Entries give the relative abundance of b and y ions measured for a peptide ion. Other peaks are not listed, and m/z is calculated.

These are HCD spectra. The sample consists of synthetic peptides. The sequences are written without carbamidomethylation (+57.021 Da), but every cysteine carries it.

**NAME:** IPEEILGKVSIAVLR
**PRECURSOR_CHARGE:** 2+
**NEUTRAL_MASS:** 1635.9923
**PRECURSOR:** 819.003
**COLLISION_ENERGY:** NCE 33
mz | Relative intensity | Ion
---: | ---: | ---:
175.119 | 100 | y1
340.187 | 89 | b3
880.514 | 60 | b8
1349.804 | 59 | b13
288.203 | 30 | y2
1066.614 | 16 | b10
211.144 | 14 | b2
1179.698 | 14 | b11
387.271 | 11 | y3
979.582 | 11 | b9
//

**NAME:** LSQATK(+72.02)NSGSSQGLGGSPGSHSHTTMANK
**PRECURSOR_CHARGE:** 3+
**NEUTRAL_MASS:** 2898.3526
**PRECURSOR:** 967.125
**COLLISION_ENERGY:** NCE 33
mz | Relative intensity | Ion
---: | ---: | ---:
1267.585 | 100 | y12
999.458 | 74 | y21^2
1468.660 | 56 | y15
1099.996 | 49 | y23^2
1042.974 | 47 | y22^2
332.193 | 39 | y3
1250.578 | 38 | y25^2
261.156 | 34 | y2
734.833 | 34 | y15^2
463.233 | 33 | y4
//

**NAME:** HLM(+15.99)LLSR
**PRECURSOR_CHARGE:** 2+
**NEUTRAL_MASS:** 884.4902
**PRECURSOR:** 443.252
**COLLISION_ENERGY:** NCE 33
mz | Relative intensity | Ion
---: | ---: | ---:
488.319 | 100 | y4
251.150 | 31 | b2
375.235 | 31 | y3
175.119 | 26 | y1
262.151 | 11 | y2
//

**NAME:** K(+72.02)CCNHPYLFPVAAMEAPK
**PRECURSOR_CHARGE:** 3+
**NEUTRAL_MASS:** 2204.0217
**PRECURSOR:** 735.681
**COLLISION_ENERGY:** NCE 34
mz | Relative intensity | Ion
---: | ---: | ---:
913.481 | 100 | y9
244.166 | 79 | y2
717.360 | 78 | y7
816.428 | 31 | y8
457.244 | 28 | y9^2
315.203 | 25 | y3
147.113 | 23 | y1
646.323 | 21 | y6
1060.550 | 16 | y10
575.286 | 15 | y5
444.245 | 10 | y4
1433.750 | 9 | y13
1173.634 | 8 | y11
635.228 | 5 | b4
//

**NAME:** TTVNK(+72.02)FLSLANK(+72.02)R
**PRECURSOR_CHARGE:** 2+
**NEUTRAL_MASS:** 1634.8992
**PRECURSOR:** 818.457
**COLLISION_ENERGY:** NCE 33
mz | Relative intensity | Ion
---: | ---: | ---:
1020.584 | 100 | y8
760.431 | 79 | y6
873.515 | 76 | y7
1334.743 | 40 | y10
560.315 | 31 | y4
1220.700 | 26 | y9
673.399 | 21 | y5
489.278 | 15 | y3
175.119 | 14 | y1
203.103 | 14 | b2
616.330 | 12 | b5
416.214 | 9 | b4
1433.811 | 7 | y11
375.235 | 5 | y2
302.171 | 3 | b3
1261.679 | 3 | b11
876.483 | 1 | b7
//

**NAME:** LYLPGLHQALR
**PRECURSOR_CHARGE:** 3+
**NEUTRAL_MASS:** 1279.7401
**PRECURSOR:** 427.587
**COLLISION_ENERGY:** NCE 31
mz | Relative intensity | Ion
---: | ---: | ---:
446.262 | 100 | y8^2
277.155 | 23 | b2
502.804 | 18 | y9^2
175.119 | 13 | y1
891.516 | 13 | y8
624.358 | 12 | y5
794.456 | 11 | b7
794.463 | 11 | y7
487.292 | 9 | b4
487.299 | 9 | y4
397.732 | 9 | b7^2
397.735 | 9 | y7^2
312.682 | 8 | y5^2
369.224 | 5 | y6^2
359.240 | 4 | y3
737.442 | 3 | y6
288.203 | 3 | y2
390.239 | 1 | b3
544.313 | 1 | b5
657.397 | 1 | b6
584.335 | 1 | y10^2
//

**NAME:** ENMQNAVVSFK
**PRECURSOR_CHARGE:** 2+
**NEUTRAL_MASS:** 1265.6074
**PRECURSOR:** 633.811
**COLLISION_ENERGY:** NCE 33
mz | Relative intensity | Ion
---: | ---: | ---:
147.113 | 100 | y1
381.213 | 95 | y3
764.430 | 74 | y7
480.282 | 64 | y4
244.093 | 48 | b2
650.387 | 38 | y6
892.489 | 37 | y8
579.350 | 35 | y5
294.181 | 32 | y2
1023.529 | 28 | y9
375.133 | 8 | b3
503.192 | 5 | b4
//

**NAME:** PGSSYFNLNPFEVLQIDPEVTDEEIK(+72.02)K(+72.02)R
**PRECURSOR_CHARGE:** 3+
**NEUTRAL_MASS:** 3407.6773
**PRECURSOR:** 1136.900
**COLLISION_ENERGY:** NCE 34
mz | Relative intensity | Ion
---: | ---: | ---:
1487.759 | 100 | y11
1162.595 | 57 | y8
980.447 | 41 | b9
946.520 | 29 | y6
1061.547 | 26 | y7
1261.663 | 25 | y9
175.119 | 24 | y1
1602.786 | 21 | y12
866.404 | 19 | b8
575.351 | 18 | y3
688.435 | 18 | y4
1353.611 | 17 | b12
817.478 | 13 | y5
375.235 | 12 | y2
753.320 | 12 | b7
639.277 | 11 | b6
492.209 | 8 | b5
329.146 | 7 | b4
1452.679 | 6 | b13
242.114 | 5 | b3
1390.706 | 5 | y10
1715.870 | 4 | y13
155.081 | 3 | b2
//

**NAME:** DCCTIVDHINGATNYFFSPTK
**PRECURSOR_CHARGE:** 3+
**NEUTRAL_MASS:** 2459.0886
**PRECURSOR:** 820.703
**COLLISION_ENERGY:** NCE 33
mz | Relative intensity | Ion
---: | ---: | ---:
345.213 | 100 | y3
276.065 | 93 | b2
1346.638 | 68 | y12
432.245 | 56 | y4
579.314 | 41 | y5
726.382 | 37 | y6
889.445 | 36 | y7
147.113 | 32 | y1
1232.595 | 31 | y11
1104.536 | 25 | y9
1013.007 | 21 | y18^2
905.942 | 19 | y16^2
962.484 | 19 | y17^2
436.096 | 16 | b3
1459.722 | 14 | y13
798.894 | 14 | y14^2
248.160 | 13 | y2
1175.573 | 12 | y10
1003.488 | 12 | y8
1093.023 | 12 | y19^2
//

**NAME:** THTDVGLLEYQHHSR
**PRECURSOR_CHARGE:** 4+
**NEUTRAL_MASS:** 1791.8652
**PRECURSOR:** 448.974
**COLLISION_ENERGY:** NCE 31
mz | Relative intensity | Ion
---: | ---: | ---:
175.119 | 100 | y1
478.720 | 39 | y7^2
414.199 | 32 | y6^2
535.262 | 31 | y8^2
664.327 | 30 | y5
611.278 | 29 | b6
724.362 | 29 | b7
399.210 | 25 | y3
455.188 | 19 | b4
239.114 | 19 | b2
827.391 | 18 | y6
357.177 | 14 | y8^3
268.638 | 13 | y4^2
262.151 | 10 | y2
727.363 | 7 | y12^2
591.804 | 7 | y9^2
332.667 | 6 | y5^2
956.433 | 5 | y7
1069.517 | 3 | y8
565.280 | 3 | b10^2
200.109 | 2 | y3^2
276.468 | 2 | y6^3
620.315 | 2 | y10^2
554.257 | 2 | b5
966.489 | 1 | b9
540.258 | 1 | b14^3
//

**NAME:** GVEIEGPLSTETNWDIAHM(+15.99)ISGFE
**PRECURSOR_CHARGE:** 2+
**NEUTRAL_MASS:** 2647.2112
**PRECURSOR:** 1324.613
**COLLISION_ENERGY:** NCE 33
mz | Relative intensity | Ion
---: | ---: | ---:
286.140 | 100 | b3
157.097 | 76 | b2
1135.509 | 26 | y10
399.224 | 24 | b4
//

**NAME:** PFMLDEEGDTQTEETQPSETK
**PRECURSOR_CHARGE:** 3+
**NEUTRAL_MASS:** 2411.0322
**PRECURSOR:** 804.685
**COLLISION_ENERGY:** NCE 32
mz | Relative intensity | Ion
---: | ---: | ---:
561.288 | 100 | y5
245.128 | 38 | b2
376.169 | 28 | b3
919.437 | 28 | y8
790.394 | 26 | y7
1149.527 | 23 | y10
248.160 | 21 | y2
1034.414 | 20 | b9
604.280 | 18 | b5
1048.479 | 18 | y9
489.253 | 15 | b4
862.365 | 13 | b7
147.113 | 12 | y1
464.235 | 9 | y4
733.323 | 9 | b6
689.346 | 8 | y6
1135.461 | 6 | b10
919.387 | 4 | b8
1263.520 | 4 | b11
281.148 | 3 | y5^2
575.267 | 2 | y10^2
395.701 | 1 | y7^2
1364.568 | 1 | b12
1493.610 | 1 | b13
747.334 | 1 | y13^2
1277.586 | 1 | y11
524.743 | 1 | y9^2
1378.633 | 1 | y12
//

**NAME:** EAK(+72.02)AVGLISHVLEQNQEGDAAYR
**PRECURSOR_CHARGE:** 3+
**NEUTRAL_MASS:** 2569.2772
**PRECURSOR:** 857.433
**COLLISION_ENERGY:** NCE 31
mz | Relative intensity | Ion
---: | ---: | ---:
1000.495 | 100 | y18^2
401.203 | 86 | b3
652.305 | 60 | y6
1085.548 | 58 | y20^2
480.257 | 57 | y4
1393.634 | 47 | y12
781.348 | 43 | y7
1050.029 | 43 | y19^2
472.240 | 35 | b4
1280.550 | 33 | y11
338.182 | 32 | y2
858.900 | 31 | y15^2
1023.449 | 31 | y9
815.384 | 30 | y14^2
1151.508 | 29 | y10
175.119 | 27 | y1
909.406 | 16 | y8
1492.703 | 15 | y13
409.219 | 15 | y3
1185.606 | 13 | y21^2
595.283 | 12 | y5
1716.794 | 12 | y15
571.309 | 12 | b5
915.442 | 11 | y16^2
1629.762 | 10 | y14
201.087 | 9 | b2
895.476 | 6 | b16^2
1177.658 | 5 | b11
1046.021 | 5 | b19^2
1078.589 | 4 | b10
971.984 | 4 | y17^2
746.855 | 3 | y13^2
988.508 | 3 | b18^2
628.330 | 2 | b6
512.228 | 2 | y9^2
1290.742 | 2 | b12
640.779 | 2 | y11^2
1081.540 | 2 | b20^2
589.332 | 2 | b11^2
1419.784 | 1 | b13
941.530 | 1 | b9
1829.878 | 1 | y16
959.997 | 1 | b17^2
//

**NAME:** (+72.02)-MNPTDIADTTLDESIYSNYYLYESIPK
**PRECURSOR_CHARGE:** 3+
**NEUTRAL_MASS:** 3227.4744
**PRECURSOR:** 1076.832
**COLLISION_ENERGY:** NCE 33
mz | Relative intensity | Ion
---: | ---: | ---:
244.166 | 100 | y2
1539.737 | 33 | y12
1376.673 | 30 | y11
1012.535 | 29 | y8
573.324 | 23 | y5
147.113 | 22 | y1
//